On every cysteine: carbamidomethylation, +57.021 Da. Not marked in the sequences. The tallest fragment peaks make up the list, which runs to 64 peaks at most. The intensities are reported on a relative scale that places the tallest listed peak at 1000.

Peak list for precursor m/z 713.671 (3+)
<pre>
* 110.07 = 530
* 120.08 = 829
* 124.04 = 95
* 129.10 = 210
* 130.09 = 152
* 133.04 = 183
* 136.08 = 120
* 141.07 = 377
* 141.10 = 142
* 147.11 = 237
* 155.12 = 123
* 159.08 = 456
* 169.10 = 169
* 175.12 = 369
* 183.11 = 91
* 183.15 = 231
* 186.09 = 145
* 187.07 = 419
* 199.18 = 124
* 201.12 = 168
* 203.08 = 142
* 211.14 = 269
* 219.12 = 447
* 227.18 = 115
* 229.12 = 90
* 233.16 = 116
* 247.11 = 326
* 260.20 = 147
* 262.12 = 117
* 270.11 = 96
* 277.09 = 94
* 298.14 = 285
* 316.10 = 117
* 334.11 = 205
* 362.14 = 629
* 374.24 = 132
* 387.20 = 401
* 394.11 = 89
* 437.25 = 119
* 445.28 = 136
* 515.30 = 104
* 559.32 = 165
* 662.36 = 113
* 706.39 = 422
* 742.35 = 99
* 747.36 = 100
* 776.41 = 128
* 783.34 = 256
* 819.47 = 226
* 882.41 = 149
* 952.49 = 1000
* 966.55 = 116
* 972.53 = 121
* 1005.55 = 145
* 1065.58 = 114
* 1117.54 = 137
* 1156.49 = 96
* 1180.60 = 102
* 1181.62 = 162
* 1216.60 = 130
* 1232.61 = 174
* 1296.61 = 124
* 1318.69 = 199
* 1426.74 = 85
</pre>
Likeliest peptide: GEM(+15.99)MDLQHGSAFLFNANIK - 95%
Modifications: oxidation on M3
Molecular formula: C93H143N25O29S2
Calculated monoisotopic mass: 2137.9925 Da
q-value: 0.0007
From protein: L-lactate dehydrogenase (LOC118272480, A0A9R0EMB6)
Organism: Spodoptera frugiperda
Observed mass: 2137.991 Da
Residues whose order the peaks leave open: G1-E2, M4-Q7, G9-A11
Marked peaks: 110.07 [immonium H], 120.08 [immonium F], 129.10 [y1-H2O], 130.09 [y1-NH3], 147.11 [y1], 159.08 [a2], 187.07 [b2], 260.20 [y2], 270.11 [b3-CH4SO], 316.10 [b3-H2O], 334.11 [b3], 374.24 [y3], 394.11 [internal-M(+15.99)MD], 445.28 [y4], 559.32 [y5], 706.39 [y6], 819.47 [y7], 966.55 [y8], 1181.62 [y11], 1318.69 [y12]

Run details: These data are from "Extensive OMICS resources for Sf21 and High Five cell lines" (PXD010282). Organisms in this study: Spodoptera frugiperda and Trichoplusia ni. Recorded for this sample: strain: Sf21; material: cells; extract: tryptic peptides, high pH reversed-phase prefractionated; method: MaxQuant Andromeda peak list, HCD FTMS. Proteolysis was carried out with trypsin. The software merged each recognised isotope cluster into one peak at charge 1.